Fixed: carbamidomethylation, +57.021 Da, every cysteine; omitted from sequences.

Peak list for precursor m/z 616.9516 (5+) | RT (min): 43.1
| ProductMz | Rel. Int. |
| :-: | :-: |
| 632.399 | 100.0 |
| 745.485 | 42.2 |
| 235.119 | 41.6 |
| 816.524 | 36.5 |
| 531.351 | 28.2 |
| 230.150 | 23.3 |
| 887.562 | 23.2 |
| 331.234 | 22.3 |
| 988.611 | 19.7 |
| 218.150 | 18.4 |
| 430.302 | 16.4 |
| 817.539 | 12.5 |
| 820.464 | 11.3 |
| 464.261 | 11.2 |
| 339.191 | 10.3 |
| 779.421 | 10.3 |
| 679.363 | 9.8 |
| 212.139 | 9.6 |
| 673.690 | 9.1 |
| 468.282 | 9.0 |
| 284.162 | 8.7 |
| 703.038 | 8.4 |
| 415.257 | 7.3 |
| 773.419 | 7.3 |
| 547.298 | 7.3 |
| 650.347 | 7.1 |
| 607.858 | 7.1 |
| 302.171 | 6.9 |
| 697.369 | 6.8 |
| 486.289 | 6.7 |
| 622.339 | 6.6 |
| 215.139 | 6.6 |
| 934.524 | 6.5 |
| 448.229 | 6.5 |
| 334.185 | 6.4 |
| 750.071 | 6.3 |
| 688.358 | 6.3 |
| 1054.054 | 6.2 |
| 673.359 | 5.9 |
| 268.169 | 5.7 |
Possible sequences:
- TKPHVNVGTIGHVDHGKTTLTAAITTVLAK 90%
PTMs: none | Formula: C136H230N40O41 | Calculated monoisotopic mass: 3079.7142 Da | Precursor mass error: +2.4 ppm | Share of listed intensity explained: 79% | Order not shown by the fragments: T1-K2, P3-H4, V5-N6, V7-T9, I10-L20, A29-K30
Labelled peaks:
b2-H2O	212.139
TI internal	215.139
y2	218.150
b2	230.150
PH internal	235.119
TTV-H2O internal	284.162
TTV internal	302.171
y3	331.234
PHV internal	334.185
b6(2+)	339.191
ITTV internal	415.257
y4	430.302
PHVN internal	448.229
b4	464.261
y10-NH3(2+)	486.289
y5	531.351
PHVNV internal	547.298
y6	632.399
y7	745.485
b23(3+)	779.421
y8	816.524
y9	887.562
b9	934.524
y10	988.611

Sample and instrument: Proteins were subjected to digestion with trypsin. Fragmentation by HCD; spectra measured on Q Exactive HF.